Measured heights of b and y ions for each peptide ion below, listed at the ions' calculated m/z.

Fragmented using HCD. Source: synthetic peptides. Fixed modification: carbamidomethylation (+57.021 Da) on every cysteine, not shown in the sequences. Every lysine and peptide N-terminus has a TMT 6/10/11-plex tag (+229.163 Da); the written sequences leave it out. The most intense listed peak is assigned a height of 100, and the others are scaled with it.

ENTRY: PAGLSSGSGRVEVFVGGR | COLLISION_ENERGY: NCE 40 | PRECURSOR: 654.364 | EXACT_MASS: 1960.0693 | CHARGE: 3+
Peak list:
175.1190; 100 <y1>
232.1404; 10 <y2>
289.1619; 28 <y3>
388.2303; 25 <y4>
398.2601; 19 <b2>
455.2816; 43 <b3>
535.2987; 41 <y5>
550.3065; 21 <b10++>
568.3656; 36 <b4>
610.3307; 8 <y12++>
634.3671; 55 <y6>
655.3976; 28 <b5>
664.3620; 70 <b12++>
697.3628; 14 <y14++>
713.8962; 39 <b13++>
742.4297; 18 <b6>
753.9048; 10 <y15++>
763.4097; 55 <y7>
782.4155; 19 <y16++>
787.4304; 49 <b14++>
799.4511; 20 <b7>
817.9341; 22 <y17++>
836.9647; 10 <b15++>
862.4781; 49 <y8>
865.4753; 8 <b16++>
886.4832; 15 <b8>
893.9861; 52 <b17++>
943.5046; 13 <b9>
//

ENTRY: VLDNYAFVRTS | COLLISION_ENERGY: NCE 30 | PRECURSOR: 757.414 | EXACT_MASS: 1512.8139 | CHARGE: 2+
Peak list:
207.0975; 9 <y2>
329.2386; 68 <b1>
363.1987; 11 <y3>
442.3227; 24 <b2>
462.2671; 6 <y4>
557.3496; 100 <b3>
609.3355; 6 <y5>
654.3691; 51 <b9++>
671.3926; 20 <b4>
680.3726; 9 <y6>
704.8929; 23 <b10++>
834.4559; 18 <b5>
843.4359; 6 <y7>
905.4930; 35 <b6>
957.4789; 64 <y8>
1052.5614; 20 <b7>
1072.5059; 15 <y9>
1151.6299; 8 <b8>
1185.5898; 31 <y10>
//

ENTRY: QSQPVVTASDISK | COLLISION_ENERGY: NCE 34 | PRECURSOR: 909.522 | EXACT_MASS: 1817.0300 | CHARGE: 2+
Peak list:
358.2288; 52 <b1>
376.2757; 30 <y1>
445.2608; 36 <b2>
463.3078; 36 <y2>
573.3194; 100 <b3>
576.3918; 52 <y3>
670.3721; 10 <b4>
691.4188; 10 <y4>
769.4406; 26 <b5>
778.4508; 16 <y5>
849.4879; 16 <y6>
868.5090; 20 <b6>
950.5356; 30 <y7>
969.5566; 8 <b7>
1040.5938; 4 <b8>
1049.6040; 14 <y8>
1148.6724; 4 <y9>
1242.6527; 12 <b10>
1245.7252; 36 <y10>
1355.7368; 4 <b11>
1373.7838; 2 <y11>
1442.7688; 2 <b12>
1460.8158; 8 <y12>
//

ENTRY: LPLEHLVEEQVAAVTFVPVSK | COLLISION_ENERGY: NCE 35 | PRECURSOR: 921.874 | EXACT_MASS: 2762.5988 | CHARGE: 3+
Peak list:
330.2181; 2 <y4++>
343.2543; 10 <b1>
376.2757; 12 <y1>
410.2499; 26 <b5++>
463.3078; 17 <y2>
466.7920; 26 <b6++>
516.3262; 17 <b7++>
553.3911; 2 <b3>
562.3762; 4 <y3>
580.8475; 21 <b8++>
645.3688; 32 <b9++>
659.4290; 100 <y4>
682.4337; 13 <b4>
709.3981; 72 <b10++>
758.4974; 17 <y5>
758.9323; 40 <b11++>
794.4508; 39 <b12++>
819.4926; 10 <b5>
829.9694; 17 <b13++>
879.5036; 2 <b14++>
905.5658; 14 <y6>
930.0274; 1 <b15++>
932.5767; 9 <b6>
1006.6135; 21 <y7>
1031.6451; 10 <b7>
1105.6819; 7 <y8>
1160.6876; 5 <b8>
1176.7190; 5 <y9>
1247.7561; 7 <y10>
1289.7302; 6 <b9>
1346.8245; 1 <y11>
1417.7888; 3 <b10>
1516.8573; 2 <b11>
1587.8944; 2 <b12>
1658.9315; 1 <b13>
//

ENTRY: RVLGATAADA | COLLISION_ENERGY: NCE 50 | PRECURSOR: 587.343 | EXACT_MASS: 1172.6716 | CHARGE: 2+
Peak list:
205.0819; 70 <y2>
276.1190; 4 <y3>
363.7448; 41 <b5++>
386.2713; 37 <b1>
414.2687; 100 <b6++>
449.7872; 46 <b7++>
485.3058; 13 <b8++>
542.8193; 20 <b9++>
598.4238; 7 <b3>
655.4453; 33 <b4>
726.4824; 34 <b5>
827.5300; 41 <b6>
898.5671; 21 <b7>
//

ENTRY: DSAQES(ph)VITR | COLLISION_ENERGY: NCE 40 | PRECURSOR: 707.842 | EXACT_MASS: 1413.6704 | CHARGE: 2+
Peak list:
175.1190; 100 <y1>
276.1666; 23 <y2>
345.1971; 58 <b1>
389.2507; 11 <y3>
432.2292; 19 <b2>
488.3191; 11 <y4>
503.2663; 30 <b3>
631.3249; 56 <b4>
760.3675; 15 <b5>
//

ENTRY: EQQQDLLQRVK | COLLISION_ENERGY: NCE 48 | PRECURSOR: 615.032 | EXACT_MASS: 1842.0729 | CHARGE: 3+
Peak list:
316.2263; 4 <y3++>
359.2128; 100 <b1>
376.2757; 99 <y1>
380.2556; 4 <y4++>
436.7976; 5 <y5++>
475.3441; 62 <y2>
487.2714; 86 <b2>
493.3396; 43 <y6++>
550.8531; 2 <y7++>
614.8824; 2 <y8++>
615.3300; 40 <b3>
631.4453; 4 <y3>
684.8753; 2 <b9++>
742.9410; 2 <y10++>
743.3885; 12 <b4>
759.5038; 4 <y4>
858.4155; 85 <b5>
872.5879; 4 <y5>
971.4995; 12 <b6>
985.6720; 7 <y6>
1084.5836; 4 <b7>
1100.6989; 3 <y7>
1212.6422; 3 <b8>
1228.7574; 2 <y8>
//

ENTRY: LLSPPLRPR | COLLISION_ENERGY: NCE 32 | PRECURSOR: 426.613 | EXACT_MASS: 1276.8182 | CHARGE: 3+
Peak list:
175.1190; 18 <y1>
271.1821; 1 <y4++>
272.1717; 14 <y2>
319.7085; 3 <y5++>
343.2543; 20 <b1>
368.2348; 28 <y6++>
411.7509; 16 <y7++>
428.2728; 2 <y3>
456.3383; 43 <b2>
468.2929; 17 <y8++>
503.8342; 5 <b7++>
541.3569; 5 <y4>
543.3704; 100 <b3>
552.3605; 8 <b8++>
638.4097; 22 <y5>
735.4624; 22 <y6>
822.4944; 11 <y7>
850.5599; 2 <b6>
935.5785; 7 <y8>
//

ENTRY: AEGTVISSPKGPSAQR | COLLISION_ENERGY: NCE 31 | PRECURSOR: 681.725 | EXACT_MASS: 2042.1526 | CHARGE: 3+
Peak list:
175.1190; 78 <y1>
301.2073; 27 <b1>
303.1775; 6 <y2>
374.2146; 6 <y3>
430.2499; 38 <b2>
487.2714; 6 <b3>
535.3194; 83 <y8++>
558.2994; 15 <y5>
578.8354; 42 <y9++>
588.3190; 31 <b4>
615.3209; 35 <y6>
622.3514; 39 <y10++>
678.8935; 25 <y11++>
687.3875; 79 <b5>
714.9268; 57 <b10++>
728.4277; 12 <y12++>
743.4375; 31 <b11++>
778.9515; 13 <y13++>
800.4716; 37 <b6>
807.4623; 63 <y14++>
835.4799; 22 <b13++>
870.9985; 33 <b14++>
871.9836; 56 <y15++>
887.5035; 26 <b7>
935.0277; 100 <b15++>
972.5788; 5 <y7>
974.5356; 21 <b8>
1069.6316; 32 <y8>
1156.6636; 12 <y9>
1243.6956; 20 <y10>
1356.7797; 7 <y11>
//